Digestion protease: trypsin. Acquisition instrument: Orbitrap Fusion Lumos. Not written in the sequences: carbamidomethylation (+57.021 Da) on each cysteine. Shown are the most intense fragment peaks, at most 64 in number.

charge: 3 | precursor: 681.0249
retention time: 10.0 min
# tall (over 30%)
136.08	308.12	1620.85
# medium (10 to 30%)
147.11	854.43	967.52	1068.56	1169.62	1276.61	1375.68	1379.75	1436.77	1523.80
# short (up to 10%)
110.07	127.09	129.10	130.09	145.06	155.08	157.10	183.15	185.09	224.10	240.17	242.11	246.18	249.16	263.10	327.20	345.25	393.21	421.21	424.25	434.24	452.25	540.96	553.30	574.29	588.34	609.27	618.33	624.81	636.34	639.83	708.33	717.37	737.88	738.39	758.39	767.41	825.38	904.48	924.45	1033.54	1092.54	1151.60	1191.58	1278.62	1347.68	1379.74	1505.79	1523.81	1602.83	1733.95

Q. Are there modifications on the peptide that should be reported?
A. None.

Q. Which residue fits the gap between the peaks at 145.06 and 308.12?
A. A gap of 163.06 fits tyrosine (Y), residue mass 163.06.

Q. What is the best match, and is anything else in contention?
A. SGYIPSGPITTIHENEVVK (prob. 0.99)

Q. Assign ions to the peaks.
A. 110.07 (imm(H)) | 127.09 (int. GP-CO) | 129.10 (y1-H2O) | 130.09 (y1-NH3) | 136.08 (imm(Y)) | 145.06 (b2) | 147.11 (y1) | 155.08 (int. GP) | 157.10 (int. PS-CO) | 185.09 (int. PS) | 224.10 (int. PSG-H2O) | 242.11 (int. PSG) | 246.18 (y2) | 308.12 (b3) | 345.25 (y3) | 393.21 (a4) | 421.21 (b4) | 452.25 (int. PSGPI) | 553.30 (int. PSGPIT) | 588.34 (y5) | 717.37 (y6) | 854.43 (y7) | 967.52 (y8) | 1068.56 (y9) | 1151.60 (y10-H2O) | 1169.62 (y10) | 1379.75 (y12) | 1436.77 (y13) | 1505.79 (y14-H2O) | 1523.80 (y14) | 1602.83 (y15-H2O) | 1620.85 (y15) | 1733.95 (y16)

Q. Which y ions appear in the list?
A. y1, y2, y3, y5, y6, y7, y8, y9, y10, y12, y13, y14, y15 and y16.

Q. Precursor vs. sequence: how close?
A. A theoretical m/z of 681.0249 puts the error at 0.0 ppm.

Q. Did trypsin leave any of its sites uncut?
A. Zero missed sites.